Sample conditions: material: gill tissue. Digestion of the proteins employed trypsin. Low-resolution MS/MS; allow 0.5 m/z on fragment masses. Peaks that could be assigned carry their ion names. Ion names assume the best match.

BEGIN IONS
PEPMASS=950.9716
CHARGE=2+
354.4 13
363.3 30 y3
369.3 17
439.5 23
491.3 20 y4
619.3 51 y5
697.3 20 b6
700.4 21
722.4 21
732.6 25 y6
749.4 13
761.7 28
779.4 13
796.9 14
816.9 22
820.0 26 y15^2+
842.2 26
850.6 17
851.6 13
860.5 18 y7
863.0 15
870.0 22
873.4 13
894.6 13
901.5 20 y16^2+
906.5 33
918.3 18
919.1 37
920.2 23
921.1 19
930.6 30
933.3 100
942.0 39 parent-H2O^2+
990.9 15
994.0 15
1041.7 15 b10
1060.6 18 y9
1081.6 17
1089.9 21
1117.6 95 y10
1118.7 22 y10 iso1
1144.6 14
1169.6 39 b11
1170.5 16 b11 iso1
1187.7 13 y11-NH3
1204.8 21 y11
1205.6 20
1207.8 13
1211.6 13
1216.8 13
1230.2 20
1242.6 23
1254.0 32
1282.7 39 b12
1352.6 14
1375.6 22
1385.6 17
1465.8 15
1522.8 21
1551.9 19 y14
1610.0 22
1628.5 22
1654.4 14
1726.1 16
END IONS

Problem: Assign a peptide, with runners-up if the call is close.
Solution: VYSSLM(+15.99)SGLSQLQQDTK
Estimated probability: 99%
Also possible: none found

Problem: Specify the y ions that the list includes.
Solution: y3, y4, y5, y6, y7, y9, y10, y11, y14, y15 and y16.

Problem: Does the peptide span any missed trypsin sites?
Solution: None were missed.

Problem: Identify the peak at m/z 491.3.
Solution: mz=491.3; ion=y4; description=the last 4 residues (QDTK), charge 1+

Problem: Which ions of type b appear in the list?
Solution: b6, b10, b11 and b12.